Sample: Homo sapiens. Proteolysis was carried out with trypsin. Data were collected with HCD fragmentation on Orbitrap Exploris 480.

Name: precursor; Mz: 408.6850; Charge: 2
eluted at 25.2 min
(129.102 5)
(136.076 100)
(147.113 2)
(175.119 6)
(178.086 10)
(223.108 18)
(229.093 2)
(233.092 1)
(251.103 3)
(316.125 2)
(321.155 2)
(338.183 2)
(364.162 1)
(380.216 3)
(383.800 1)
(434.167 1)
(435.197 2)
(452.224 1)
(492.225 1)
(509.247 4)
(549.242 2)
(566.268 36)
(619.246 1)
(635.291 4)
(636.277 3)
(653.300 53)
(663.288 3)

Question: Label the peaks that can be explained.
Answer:
y1 +R: 175.119
y2 +Y: 338.183
y3 +N: 452.224
y4 +G: 509.247
y5 +G: 566.268
y6 +S: 653.300
b2 +YS: 251.103
y2-NH3: 321.155
y3-NH3: 435.197
y4-NH3: 492.225
y5-NH3: 549.242
y6-H2O: 635.291
y6-NH3: 636.277
b2-H2O: 233.092
a2: 223.108
GGN internal: 229.093
SGGN internal: 316.125
Imm-Y: 136.076

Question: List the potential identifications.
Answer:
1. YSGGNYR: 99%

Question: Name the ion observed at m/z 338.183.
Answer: Ion: y2. m/z: 338.183. Corresponds to the last 2 residues (YR), charge 1+.

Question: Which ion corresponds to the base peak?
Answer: m/z 136.076: Imm-Y, the immonium ion of tyrosine.

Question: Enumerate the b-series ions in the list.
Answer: b2.